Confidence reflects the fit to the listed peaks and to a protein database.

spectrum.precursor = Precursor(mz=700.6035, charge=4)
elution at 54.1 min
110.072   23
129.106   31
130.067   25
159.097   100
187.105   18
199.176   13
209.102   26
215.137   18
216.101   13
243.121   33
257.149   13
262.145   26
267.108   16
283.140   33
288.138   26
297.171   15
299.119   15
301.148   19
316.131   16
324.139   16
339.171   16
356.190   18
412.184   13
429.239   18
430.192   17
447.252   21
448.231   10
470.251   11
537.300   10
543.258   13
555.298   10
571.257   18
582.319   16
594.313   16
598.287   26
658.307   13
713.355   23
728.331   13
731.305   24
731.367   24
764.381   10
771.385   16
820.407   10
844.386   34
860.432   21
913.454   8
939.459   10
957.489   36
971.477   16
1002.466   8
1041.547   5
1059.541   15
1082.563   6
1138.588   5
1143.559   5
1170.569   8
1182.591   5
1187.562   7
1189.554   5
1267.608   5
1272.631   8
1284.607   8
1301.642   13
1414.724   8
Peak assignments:
262.145  y2 +DK
447.252  y4 +GK
594.313  y5 +F
860.432  y7 +EH
1059.541  y9 +AQ
1187.562  y10 +Q
1301.642  y11 +N
1414.724  y12 +L
187.105  b2 +SV
957.489  b9
1143.559  b10 +W
1272.631  b11 +E
429.239  y4-H2O
971.477  y8-NH3
1170.569  y10-NH3
1284.607  y11-NH3
820.407  y14-NH3++
913.454  y15-NH3++
598.287  b6-H2O
470.251  b9-H2O++
430.192  internal DGKE
110.072  Imm-H
Candidate: SVDGKEDLIWELLNQAQEHFGKDK 99%
Precursor mass error: -0.9 ppm
Share of listed intensity explained: 31%
Bonds covered: 12 of 23
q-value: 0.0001

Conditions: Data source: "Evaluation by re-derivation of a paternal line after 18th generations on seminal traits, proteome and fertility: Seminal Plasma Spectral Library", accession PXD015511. Sample organism: Oryctolagus cuniculus. Enzyme used for proteolysis: trypsin. MS/MS acquired on TripleTOF 5600.